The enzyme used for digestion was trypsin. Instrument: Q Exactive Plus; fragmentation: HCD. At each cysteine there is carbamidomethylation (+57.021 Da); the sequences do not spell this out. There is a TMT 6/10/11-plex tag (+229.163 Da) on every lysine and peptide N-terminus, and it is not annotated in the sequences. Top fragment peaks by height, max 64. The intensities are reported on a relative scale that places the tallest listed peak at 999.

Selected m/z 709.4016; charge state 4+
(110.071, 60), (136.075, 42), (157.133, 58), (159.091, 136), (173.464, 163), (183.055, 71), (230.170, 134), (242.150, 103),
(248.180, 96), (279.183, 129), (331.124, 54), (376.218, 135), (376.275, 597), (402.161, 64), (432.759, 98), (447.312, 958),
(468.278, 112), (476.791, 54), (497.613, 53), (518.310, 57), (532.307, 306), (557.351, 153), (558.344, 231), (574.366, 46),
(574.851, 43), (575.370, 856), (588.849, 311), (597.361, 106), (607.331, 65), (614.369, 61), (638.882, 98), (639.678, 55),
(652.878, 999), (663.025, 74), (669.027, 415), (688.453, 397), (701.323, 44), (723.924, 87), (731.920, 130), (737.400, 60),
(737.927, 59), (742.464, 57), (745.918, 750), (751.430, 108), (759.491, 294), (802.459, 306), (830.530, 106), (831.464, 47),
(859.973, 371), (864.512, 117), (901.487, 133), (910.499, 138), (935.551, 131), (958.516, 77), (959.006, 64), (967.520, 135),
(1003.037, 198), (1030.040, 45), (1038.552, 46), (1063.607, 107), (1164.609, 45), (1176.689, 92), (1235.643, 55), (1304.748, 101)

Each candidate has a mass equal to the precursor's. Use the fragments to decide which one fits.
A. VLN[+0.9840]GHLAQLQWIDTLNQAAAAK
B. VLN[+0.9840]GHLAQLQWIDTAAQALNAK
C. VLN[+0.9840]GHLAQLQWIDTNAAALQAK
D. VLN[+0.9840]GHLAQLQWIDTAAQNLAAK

Which one? C, VLN[+0.9840]GHLAQLQWIDTNAAALQAK. A count of matched b and y ions gives 20 for A, 20 for B, 27 for C and 20 for D.

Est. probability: 95%
Interpreted peaks: 110.071 = imm(H) | 159.091 = imm(W) | 230.170 = whole tag | 242.150 = int(QL) | 331.124 = int(DTN) | 376.218 = b5^2 | 376.275 = y1 | 402.161 = int(DTNA) | 432.759 = b6^2 | 447.312 = y2 | 468.278 = b7^2 | 532.307 = b8^2 | 557.351 = b3 | 558.344 = y3-NH3 | 575.370 = y3 | 588.849 = b9^2 | 614.369 = b4 | 652.878 = b10^2 | 688.453 = y4 | 737.400 = b11-NH3^2 | 742.464 = y5-NH3 | 745.918 = b11^2 | 751.430 = b5 | 759.491 = y5 | 802.459 = b12^2 | 830.530 = y6 | 859.973 = b13^2 | 864.512 = b6 | 901.487 = b14-H2O^2 | 910.499 = b14^2 | 935.551 = b7 | 958.516 = b15-H2O^2 | 959.006 = b15-NH3^2 | 967.520 = b15^2 | 1003.037 = b16^2 | 1030.040 = b17-NH3^2 | 1038.552 = b17^2 | 1063.607 = b8 | 1176.689 = b9 | 1304.748 = b10